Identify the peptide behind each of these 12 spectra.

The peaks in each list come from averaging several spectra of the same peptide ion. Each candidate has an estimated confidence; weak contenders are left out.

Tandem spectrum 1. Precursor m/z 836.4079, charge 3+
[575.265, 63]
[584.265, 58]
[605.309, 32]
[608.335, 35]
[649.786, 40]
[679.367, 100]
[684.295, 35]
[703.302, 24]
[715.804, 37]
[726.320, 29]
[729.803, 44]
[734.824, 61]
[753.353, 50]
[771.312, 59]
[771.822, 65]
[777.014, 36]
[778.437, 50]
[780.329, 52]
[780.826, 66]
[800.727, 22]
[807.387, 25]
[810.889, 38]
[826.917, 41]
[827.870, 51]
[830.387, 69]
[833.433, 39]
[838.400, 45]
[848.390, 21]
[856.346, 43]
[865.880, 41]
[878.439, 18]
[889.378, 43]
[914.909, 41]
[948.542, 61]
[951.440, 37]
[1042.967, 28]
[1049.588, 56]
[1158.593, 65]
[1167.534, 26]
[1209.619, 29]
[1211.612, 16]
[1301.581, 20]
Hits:
1. C[Carbamidomethyl]TAVDHTAPTLMC[Carbamidomethyl]TLGVANAIYK: fairly high
Calculated mass: 2506.2018 Da
Peak annotations:
575.265,b11-H2O^2
584.265,b11^2
605.309,y11^2
608.335,y5
649.786,b12^2
679.367,y6
729.803,b13^2
771.312,b14-H2O^2
771.822,b14-H2O^2+i
778.437,y7
780.329,b14^2
780.826,b14^2+i
827.870,b15-H2O^2
830.387,precursor-H2O^3
856.346,b8
914.909,b17^2
948.542,y9
1042.967,b20^2
1049.588,y10
1167.534,b11
1209.619,y11

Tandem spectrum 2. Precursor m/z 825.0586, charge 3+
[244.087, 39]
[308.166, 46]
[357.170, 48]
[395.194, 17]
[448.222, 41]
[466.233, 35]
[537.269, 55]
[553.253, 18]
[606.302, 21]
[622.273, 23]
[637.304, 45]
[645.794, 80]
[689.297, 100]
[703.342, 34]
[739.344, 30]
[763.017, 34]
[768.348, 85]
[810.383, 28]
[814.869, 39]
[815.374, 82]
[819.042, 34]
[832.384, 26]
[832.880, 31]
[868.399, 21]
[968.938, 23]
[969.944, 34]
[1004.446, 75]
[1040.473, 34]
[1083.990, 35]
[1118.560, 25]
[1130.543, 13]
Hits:
1. AVHSAAMAAGAFDAVVC[Carbamidomethyl]THHAHGGK: fairly high
Calculated mass: 2472.1539 Da
Peak annotations:
308.166,b3
395.194,b4
448.222,b5-H2O
466.233,b5
537.269,b6
606.302,y6
637.304,y12^2
739.344,b8
768.348,y14^2
810.383,b9
815.374,b17^2
819.042,precursor-H2O^3
832.384,y16^2
832.880,y16^2+i
968.938,y19^2
1004.446,y9

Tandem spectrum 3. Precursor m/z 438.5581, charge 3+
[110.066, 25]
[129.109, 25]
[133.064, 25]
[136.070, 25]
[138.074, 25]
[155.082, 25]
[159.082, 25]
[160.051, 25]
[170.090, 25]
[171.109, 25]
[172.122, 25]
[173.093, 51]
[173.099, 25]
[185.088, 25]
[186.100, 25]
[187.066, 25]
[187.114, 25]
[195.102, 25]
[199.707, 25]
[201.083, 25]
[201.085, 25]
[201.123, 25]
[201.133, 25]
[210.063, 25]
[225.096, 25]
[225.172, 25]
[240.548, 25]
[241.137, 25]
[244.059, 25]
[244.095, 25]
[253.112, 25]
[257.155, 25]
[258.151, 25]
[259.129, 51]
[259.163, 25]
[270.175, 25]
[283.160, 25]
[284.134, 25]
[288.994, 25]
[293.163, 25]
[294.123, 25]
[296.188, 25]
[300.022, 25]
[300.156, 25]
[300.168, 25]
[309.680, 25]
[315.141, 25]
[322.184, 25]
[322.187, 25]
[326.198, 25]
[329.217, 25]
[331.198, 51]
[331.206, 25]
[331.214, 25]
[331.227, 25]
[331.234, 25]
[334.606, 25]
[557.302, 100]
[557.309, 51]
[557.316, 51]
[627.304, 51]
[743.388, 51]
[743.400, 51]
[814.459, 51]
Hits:
1. AENGKAPWEGVR: fairly high
Calculated mass: 1312.6524 Da
Peak annotations:
173.093,a2
201.085,b2
257.155,y2-NH3
315.141,b3
331.206,y3
557.302,y10^2
743.388,y6

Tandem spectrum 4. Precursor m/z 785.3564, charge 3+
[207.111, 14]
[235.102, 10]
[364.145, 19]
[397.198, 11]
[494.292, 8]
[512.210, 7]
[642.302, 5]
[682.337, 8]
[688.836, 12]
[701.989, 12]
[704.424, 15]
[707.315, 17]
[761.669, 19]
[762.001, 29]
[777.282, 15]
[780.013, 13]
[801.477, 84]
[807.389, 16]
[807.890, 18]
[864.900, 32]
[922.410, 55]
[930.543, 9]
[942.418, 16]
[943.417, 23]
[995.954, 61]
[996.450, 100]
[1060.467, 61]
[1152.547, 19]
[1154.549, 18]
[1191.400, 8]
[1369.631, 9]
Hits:
1. AYEFDDYC[Carbamidomethyl]HSHQPPISFIK: fairly high
Calculated mass: 2353.0474 Da
Peak annotations:
207.111,a2
235.102,b2
364.145,b3
494.292,y4
704.424,y6
707.315,y17^3
761.669,y18^3
762.001,y18^3+i
777.282,b12^2
801.477,y7
807.389,y13^2
807.890,y13^2+i
864.900,y14^2
922.410,y15^2
995.954,y16^2
996.450,y16^2+i
1060.467,y17^2

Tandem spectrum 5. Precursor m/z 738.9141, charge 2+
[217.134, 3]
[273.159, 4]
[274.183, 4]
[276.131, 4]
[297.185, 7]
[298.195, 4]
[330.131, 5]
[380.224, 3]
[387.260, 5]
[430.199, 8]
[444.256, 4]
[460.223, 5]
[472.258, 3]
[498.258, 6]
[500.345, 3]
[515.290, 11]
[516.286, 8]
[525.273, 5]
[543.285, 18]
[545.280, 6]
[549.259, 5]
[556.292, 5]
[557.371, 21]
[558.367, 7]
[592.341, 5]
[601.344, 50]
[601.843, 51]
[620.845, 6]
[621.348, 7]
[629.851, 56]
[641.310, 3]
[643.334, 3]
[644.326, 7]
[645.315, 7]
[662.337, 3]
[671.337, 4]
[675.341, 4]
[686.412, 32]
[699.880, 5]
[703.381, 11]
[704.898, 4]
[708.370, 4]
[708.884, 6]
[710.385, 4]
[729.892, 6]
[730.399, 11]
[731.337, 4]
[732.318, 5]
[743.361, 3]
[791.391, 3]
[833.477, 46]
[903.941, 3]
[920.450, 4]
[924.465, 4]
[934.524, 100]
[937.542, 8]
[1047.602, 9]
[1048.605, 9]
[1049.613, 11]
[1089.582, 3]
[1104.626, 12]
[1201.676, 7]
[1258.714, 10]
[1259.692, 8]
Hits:
1. AFGPGITFEGLLVR: high
Calculated mass: 1475.8136 Da
Peak annotations:
274.183,y2
276.131,b3
387.260,y3
430.199,b5
500.345,y4
515.290,y9-H2O^2
525.273,b6-H2O
543.285,b6
557.371,y5
558.367,y5+i
592.341,y11-H2O^2
601.344,y11^2
601.843,y11^2+i
620.845,y12-H2O^2
621.348,y12-NH3^2
629.851,y12^2
644.326,b7
645.315,internal PGITFE
686.412,y6
703.381,y13^2
729.892,precursor-H2O^2
730.399,precursor-NH3^2
791.391,b8
833.477,y7
920.450,b9
934.524,y8
1047.602,y9
1048.605,y9+i
1049.613,y9+2i
1104.626,y10
1201.676,y11
1258.714,y12

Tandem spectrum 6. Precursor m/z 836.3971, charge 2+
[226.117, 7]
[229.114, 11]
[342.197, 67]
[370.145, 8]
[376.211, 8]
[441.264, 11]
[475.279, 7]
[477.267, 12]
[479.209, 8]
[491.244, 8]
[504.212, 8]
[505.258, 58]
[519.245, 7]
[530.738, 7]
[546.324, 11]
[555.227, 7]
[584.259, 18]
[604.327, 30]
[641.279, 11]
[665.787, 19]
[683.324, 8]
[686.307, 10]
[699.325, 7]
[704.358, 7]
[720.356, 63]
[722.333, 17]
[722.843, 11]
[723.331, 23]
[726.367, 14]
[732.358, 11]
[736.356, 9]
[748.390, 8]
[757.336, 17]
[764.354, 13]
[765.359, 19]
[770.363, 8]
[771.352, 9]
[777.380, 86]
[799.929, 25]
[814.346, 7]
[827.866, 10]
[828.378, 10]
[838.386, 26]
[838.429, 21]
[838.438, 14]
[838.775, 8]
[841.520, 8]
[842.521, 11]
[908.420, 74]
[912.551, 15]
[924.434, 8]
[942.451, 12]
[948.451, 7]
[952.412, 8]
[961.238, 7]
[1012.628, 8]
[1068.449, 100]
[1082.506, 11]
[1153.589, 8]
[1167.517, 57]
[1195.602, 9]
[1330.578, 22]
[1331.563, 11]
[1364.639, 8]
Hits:
1. DILYVC[Carbamidomethyl]MGPSFNAGK: high
Calculated mass: 1670.7796 Da
Peak annotations:
229.114,b2
342.197,b3
477.267,a4
505.258,b4
519.245,y5-NH3
584.259,y11^2
604.327,b5
665.787,y12^2
720.356,y7
722.333,y13^2
722.843,y13^2+i
736.356,a6
764.354,b6
770.363,y14-NH3^2
777.380,y8
827.866,precursor-NH3^2
828.378,precursor-NH3^2+i
908.420,y9
952.412,b8
1068.449,y10
1167.517,y11
1330.578,y12
1331.563,y12+i

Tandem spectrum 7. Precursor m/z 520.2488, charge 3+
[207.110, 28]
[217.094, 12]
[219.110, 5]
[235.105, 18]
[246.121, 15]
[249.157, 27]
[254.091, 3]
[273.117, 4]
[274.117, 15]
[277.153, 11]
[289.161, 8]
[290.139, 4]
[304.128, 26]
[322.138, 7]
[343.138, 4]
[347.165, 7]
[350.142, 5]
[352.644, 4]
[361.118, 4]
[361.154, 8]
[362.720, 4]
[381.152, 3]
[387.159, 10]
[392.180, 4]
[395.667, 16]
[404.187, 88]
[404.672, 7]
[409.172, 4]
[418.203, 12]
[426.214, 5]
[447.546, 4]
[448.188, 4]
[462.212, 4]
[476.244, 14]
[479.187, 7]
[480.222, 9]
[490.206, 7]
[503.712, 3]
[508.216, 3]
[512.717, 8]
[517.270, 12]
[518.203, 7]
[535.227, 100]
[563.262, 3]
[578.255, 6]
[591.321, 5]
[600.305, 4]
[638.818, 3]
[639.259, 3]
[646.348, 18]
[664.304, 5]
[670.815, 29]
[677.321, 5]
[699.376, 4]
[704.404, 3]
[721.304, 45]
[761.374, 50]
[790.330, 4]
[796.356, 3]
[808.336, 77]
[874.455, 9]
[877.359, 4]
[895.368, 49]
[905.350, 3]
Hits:
1. AFPDHEVVM[Oxidation]VEGGR: fairly high
Calculated mass: 1557.7246 Da
Peak annotations:
219.110,b2
289.161,y3
418.203,y4
447.546,y12^3
517.270,y5
600.305,y6-CH4SO
638.818,y12-CH4SO^2
664.304,y6
670.815,y12^2
699.376,y7-CH4SO
796.356,b7

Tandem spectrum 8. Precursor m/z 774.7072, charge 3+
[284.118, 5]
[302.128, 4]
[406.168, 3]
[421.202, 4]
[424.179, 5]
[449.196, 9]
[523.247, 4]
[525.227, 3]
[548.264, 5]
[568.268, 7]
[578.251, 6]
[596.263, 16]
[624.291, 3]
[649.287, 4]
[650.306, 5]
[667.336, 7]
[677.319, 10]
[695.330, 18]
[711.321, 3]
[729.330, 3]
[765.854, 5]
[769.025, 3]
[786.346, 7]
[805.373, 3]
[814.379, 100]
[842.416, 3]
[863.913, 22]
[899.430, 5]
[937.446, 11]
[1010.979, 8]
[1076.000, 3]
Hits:
1. ATEFFVPGSAESSIIHMDLDR: fairly high
Calculated mass: 2321.0998 Da
Peak annotations:
284.118,b3-H2O
302.128,b3
406.168,internal EFF-H2O
421.202,a4
424.179,internal EFF
449.196,b4
523.247,internal EFFV
525.227,internal TEFF
568.268,a5
578.251,b5-H2O
596.263,b5
649.287,y5
667.336,a6
677.319,b6-H2O
695.330,b6
765.854,y14^2
769.025,precursor-NH3^3
786.346,y6
805.373,y15-H2O^2
814.379,y15^2
863.913,y16^2
899.430,y7
937.446,y17^2
1010.979,y18^2

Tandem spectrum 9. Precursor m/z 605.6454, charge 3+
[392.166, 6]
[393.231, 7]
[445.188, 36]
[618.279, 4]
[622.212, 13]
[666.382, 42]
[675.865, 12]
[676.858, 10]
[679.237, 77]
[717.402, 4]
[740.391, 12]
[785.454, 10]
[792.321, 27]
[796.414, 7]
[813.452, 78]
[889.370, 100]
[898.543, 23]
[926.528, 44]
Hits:
1. ALRDPLFLPIGDDGC[Carbamidomethyl]R: fairly high
Calculated mass: 1813.9145 Da
Peak annotations:
392.166,y3
445.188,y8^2
622.212,y5
666.382,b6
679.237,y6
785.454,a7
792.321,y7
796.414,b7-NH3
813.452,b7
889.370,y8
898.543,a8
926.528,b8

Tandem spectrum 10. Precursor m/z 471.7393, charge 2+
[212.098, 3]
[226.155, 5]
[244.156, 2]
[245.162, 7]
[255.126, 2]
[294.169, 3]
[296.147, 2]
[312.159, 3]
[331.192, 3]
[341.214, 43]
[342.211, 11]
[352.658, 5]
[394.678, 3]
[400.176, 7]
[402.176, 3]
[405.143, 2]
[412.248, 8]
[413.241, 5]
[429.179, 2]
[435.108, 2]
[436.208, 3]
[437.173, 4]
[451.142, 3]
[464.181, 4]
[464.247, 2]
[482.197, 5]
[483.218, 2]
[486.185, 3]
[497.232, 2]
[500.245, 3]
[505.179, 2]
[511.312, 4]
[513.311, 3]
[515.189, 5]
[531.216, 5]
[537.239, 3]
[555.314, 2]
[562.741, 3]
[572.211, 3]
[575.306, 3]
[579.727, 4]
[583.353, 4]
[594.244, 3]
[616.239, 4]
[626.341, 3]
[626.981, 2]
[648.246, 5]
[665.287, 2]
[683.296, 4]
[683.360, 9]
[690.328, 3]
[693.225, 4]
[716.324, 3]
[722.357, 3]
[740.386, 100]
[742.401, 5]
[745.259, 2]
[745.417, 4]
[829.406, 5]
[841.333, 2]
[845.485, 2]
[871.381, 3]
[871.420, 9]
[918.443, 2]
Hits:
1. AMGGDVAPPK: high
Calculated mass: 941.4641 Da
Peak annotations:
226.155,y2-H2O
244.156,y2
341.214,y3
342.211,y3+i
412.248,y4
436.208,y9^2
511.312,y5
531.216,b6
626.341,y6
683.360,y7
740.386,y8
871.420,y9

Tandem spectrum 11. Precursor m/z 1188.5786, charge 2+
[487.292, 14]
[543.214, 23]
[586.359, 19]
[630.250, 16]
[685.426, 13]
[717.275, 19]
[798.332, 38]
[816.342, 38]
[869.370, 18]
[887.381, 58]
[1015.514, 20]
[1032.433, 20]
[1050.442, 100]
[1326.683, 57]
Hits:
1. ADC[Carbamidomethyl]PVSSVAYPASEQEVVAAVAR: fairly high
Calculated mass: 2375.1427 Da
Peak annotations:
487.292,y5
543.214,b5
586.359,y6
630.250,b6
685.426,y7
717.275,b7
798.332,b8-H2O
816.342,b8
869.370,b9-H2O
887.381,b9
1015.514,y20^2
1032.433,b10-H2O
1050.442,b10
1326.683,y13

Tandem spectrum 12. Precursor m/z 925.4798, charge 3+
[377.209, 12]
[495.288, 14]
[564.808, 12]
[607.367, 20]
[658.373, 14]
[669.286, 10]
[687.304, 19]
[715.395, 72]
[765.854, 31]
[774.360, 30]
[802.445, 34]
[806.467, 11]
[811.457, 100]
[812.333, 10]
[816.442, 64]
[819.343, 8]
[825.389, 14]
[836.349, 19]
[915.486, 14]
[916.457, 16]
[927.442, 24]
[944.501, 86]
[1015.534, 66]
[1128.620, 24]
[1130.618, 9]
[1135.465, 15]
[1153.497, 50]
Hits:
1. ASAGMSSLMSMVPPTVVLAQTGEVVGVR: fairly high
Calculated mass: 2773.4176 Da
Peak annotations:
564.808,y11^2
607.367,internal PPTVVL
658.373,y6
687.304,b8-H2O
715.395,y7
802.445,y16-H2O^2
811.457,y16^2
816.442,y8
836.349,b9
944.501,y9
1015.534,y10
1128.620,y11
1135.465,b12-H2O
1153.497,b12

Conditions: The analysed material came from Zea mays. Fragmentation technique: CID.